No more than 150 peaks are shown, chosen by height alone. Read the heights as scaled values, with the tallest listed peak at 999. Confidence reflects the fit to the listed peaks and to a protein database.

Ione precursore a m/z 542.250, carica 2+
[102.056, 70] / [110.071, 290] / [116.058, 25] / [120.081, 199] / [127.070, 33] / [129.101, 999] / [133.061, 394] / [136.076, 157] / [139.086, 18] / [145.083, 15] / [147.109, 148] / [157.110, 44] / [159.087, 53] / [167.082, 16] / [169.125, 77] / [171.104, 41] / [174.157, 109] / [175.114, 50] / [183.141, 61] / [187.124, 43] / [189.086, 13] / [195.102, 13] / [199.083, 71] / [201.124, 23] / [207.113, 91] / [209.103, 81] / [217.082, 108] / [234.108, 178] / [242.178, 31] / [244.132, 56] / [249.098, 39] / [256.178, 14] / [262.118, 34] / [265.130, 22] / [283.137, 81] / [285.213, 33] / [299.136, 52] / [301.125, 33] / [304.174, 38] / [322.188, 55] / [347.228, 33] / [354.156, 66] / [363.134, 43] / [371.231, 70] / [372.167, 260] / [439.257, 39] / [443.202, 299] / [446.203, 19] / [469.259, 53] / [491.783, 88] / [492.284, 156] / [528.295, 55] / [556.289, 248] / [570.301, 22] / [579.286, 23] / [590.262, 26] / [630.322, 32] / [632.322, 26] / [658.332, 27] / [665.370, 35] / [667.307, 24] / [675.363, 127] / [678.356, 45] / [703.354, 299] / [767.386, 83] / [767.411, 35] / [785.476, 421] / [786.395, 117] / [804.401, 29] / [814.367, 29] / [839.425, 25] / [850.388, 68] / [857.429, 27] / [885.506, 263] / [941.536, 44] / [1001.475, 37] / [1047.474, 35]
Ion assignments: 133.06 y1 +N, 234.11 y2 +T, 372.17 b3 +AYH, 443.20 b4 +A, 556.29 b5 +L, 703.35 b6 +F, 850.39 b7 +M(ox), 217.08 y2-NH3, 363.13 y3-H2O, 354.16 b3-H2O, 786.40 b7-CH4SO, 207.11 a2, 528.30 a5, 675.36 a6, 322.19 int. HAL, 469.26 int. HALF, 110.07 immonium H, 120.08 immonium F, 136.08 immonium Y
Peptide matches: {"AYHALFM(ox)TN": "99%"}
Modifications: oxidation on M7
Formula: C49H70N12O14S
Calculated monoisotopic mass: 1082.4855 Da
Residues whose order the peaks leave open: A1-H3

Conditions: Protease: trypsin.